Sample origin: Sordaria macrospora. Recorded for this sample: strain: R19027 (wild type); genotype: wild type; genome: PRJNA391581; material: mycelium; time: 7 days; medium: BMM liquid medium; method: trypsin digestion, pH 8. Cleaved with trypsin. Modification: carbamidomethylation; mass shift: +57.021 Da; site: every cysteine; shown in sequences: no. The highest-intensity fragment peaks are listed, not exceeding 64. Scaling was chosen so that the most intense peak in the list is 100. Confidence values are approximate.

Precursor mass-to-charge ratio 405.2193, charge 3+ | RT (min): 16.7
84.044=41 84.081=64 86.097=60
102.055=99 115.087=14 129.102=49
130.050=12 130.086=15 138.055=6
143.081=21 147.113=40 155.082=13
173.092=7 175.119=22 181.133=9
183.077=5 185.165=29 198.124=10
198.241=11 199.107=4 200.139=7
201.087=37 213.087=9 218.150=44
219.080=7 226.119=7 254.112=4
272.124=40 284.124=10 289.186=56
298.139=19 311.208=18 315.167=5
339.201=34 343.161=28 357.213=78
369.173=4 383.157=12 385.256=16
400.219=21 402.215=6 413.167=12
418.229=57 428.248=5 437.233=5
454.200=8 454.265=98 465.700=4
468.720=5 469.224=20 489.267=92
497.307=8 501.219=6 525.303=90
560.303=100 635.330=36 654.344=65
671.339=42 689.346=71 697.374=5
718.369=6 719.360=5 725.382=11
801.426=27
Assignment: KIDPAEAAEAAK
Match confidence: 0.99
PTMs: none | Elemental formula: C52H88N14O19 | Precursor error: +0.9 ppm | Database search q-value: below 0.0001 | From protein: MIF4G domain-containing protein (SMACR_01723, A0A8S9A6S7) | Protein positions: 316-327 | Species: Sordaria macrospora | Observed mass: 1212.636 Da | Order not shown by the fragments: K1-D3
Fragment assignments:
84.044=41 [imm E-H2O] 84.081=64 [imm K-NH3] 86.097=60 [imm L/I]
102.055=99 [imm E] 115.087=14 [int. AA-CO] 129.102=49 [y1-H2O]
130.050=12 [none] 130.086=15 [y1-NH3] 138.055=6 [none]
143.081=21 [int. AA] 147.113=40 [y1] 155.082=13 [none]
173.092=7 [int. AE-CO] 175.119=22 [none] 181.133=9 [none]
183.077=5 [int. AE-H2O] 185.165=29 [none] 198.124=10 [none]
198.241=11 [none] 199.107=4 [none] 200.139=7 [y2-H2O]
201.087=37 [int. AE] 213.087=9 [int. DP] 218.150=44 [y2]
219.080=7 [none] 226.119=7 [none] 254.112=4 [int. AEA-H2O]
272.124=40 [int. AEA] 284.124=10 [int. DPA] 289.186=56 [y3]
298.139=19 [int. PAE] 311.208=18 [none] 315.167=5 [none]
339.201=34 [b3-H2O] 343.161=28 [int. AEAA] 357.213=78 [b3]
369.173=4 [int. PAEA] 383.157=12 [none] 385.256=16 [none]
400.219=21 [y4-H2O] 402.215=6 [none] 413.167=12 [int. DPAE]
418.229=57 [y4] 428.248=5 [none] 437.233=5 [none]
454.200=8 [none] 454.265=98 [b4] 465.700=4 [none]
468.720=5 [none] 469.224=20 [none] 489.267=92 [y5]
497.307=8 [a5] 501.219=6 [none] 525.303=90 [b5]
560.303=100 [y6] 635.330=36 [none] 654.344=65 [b6]
671.339=42 [y7-H2O] 689.346=71 [y7] 697.374=5 [none]
718.369=6 [none] 719.360=5 [none] 725.382=11 [b7]
801.426=27 [none]